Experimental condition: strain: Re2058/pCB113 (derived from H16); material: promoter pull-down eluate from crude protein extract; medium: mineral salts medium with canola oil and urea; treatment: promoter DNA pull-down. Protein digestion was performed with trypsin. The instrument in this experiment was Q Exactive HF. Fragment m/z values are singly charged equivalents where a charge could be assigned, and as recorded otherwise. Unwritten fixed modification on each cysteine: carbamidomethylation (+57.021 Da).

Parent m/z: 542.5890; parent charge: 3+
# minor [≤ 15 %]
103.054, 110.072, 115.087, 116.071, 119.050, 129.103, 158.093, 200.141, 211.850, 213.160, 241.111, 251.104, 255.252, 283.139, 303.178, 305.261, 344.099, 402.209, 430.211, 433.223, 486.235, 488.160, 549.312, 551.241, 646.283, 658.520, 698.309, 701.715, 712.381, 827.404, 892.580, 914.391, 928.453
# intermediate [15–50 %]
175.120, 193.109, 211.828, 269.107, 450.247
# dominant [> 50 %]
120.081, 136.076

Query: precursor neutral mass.
1624.745 Da, found by subtracting 1.00728 from the m/z and multiplying the difference by 3.

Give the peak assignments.
120.081 → Imm-F
136.076 → Imm-Y
450.247 → y4
269.107 → b2
175.120 → y1
110.072 → Imm-H
303.178 → y3
549.312 → y5
551.241 → b6
827.404 → y7
283.139 → int(PGGA)
430.211 → int(PGGAF)
928.453 → y8
158.093 → y1-17
241.111 → a2
433.223 → y4-17
698.309 → b7
914.391 → b9
712.381 → y6

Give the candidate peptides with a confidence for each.
HMPGGAFTDYVFGAR [0.99]

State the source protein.
2-Polyprenylphenol hydroxylase (H16_A3024, Q0K7C2), residues 168 to 182.

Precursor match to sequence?
Referenced to the computed m/z of 542.5892, the error is -0.3 ppm.

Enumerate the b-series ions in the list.
b2, b6, b7 and b9.

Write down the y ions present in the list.
y1, y3, y4, y5, y6, y7 and y8.